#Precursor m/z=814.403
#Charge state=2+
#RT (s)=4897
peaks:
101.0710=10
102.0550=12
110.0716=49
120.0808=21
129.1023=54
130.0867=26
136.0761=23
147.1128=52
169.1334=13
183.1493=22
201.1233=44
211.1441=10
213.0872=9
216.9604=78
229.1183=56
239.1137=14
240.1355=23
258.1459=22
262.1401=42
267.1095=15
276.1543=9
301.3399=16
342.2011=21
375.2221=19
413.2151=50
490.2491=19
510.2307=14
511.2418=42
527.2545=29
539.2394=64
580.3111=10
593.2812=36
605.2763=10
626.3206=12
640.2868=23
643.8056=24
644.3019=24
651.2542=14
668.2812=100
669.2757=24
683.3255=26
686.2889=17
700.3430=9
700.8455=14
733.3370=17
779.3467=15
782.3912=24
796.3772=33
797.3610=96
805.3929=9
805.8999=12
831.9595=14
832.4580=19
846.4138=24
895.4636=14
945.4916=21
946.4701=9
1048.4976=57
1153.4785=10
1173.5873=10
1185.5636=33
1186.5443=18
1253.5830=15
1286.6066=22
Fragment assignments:
y1 +K 147.1128
y2 +D 262.1401
y3 +L 375.2221
y4 +D 490.2491
y5 +D 605.2763
y6 +Q 733.3370
y7 +I 846.4138
y8 +V 945.4916
y9 +C 1048.4976
y10 +H 1185.5636
y10^2 593.2812
y11 +T 1286.6066
y11^2 643.8056
y12^2 +L 700.3430
b2 +DL 229.1183
b3 +L 342.2011
b5 +TH 580.3111
b6 +C 683.3255
b7 +V 782.3912
b8 +I 895.4636
b11 +QDD 1253.5830
y1-H2O 129.1023
y1-NH3 130.0867
a2 201.1233
precursor-H2O^2 805.3929
precursor-NH3^2 805.8999
int. TH 239.1137
Q immonium 101.0710
H immonium 110.0716
y11^2 13C 644.3019
y12^2 13C 700.8455
Suggested sequence: DLLTHCVIQDDLDK, probability 0.99
Calculated mass: 1626.7923 Da
Intensity explained: 48%
Bonds covered: 12 of 13
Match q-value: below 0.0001
Protein match: Acyl-coenzyme A thioesterase 11 (Acot11, Q8VHQ9)
Position in protein: 195-208
Taxon: Mus musculus
Neutral mass: 1626.791 Da
Residues the ladder does not order: D1-L2

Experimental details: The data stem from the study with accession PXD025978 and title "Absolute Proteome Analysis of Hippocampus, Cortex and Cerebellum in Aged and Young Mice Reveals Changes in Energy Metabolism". Species sampled: Mus musculus. Sample conditions: strain: C57BL/10J; extract: SDS lysate, MED FASP LysC and trypsin digest. The digesting enzyme was trypsin. Acquisition: HCD on Q Exactive HF.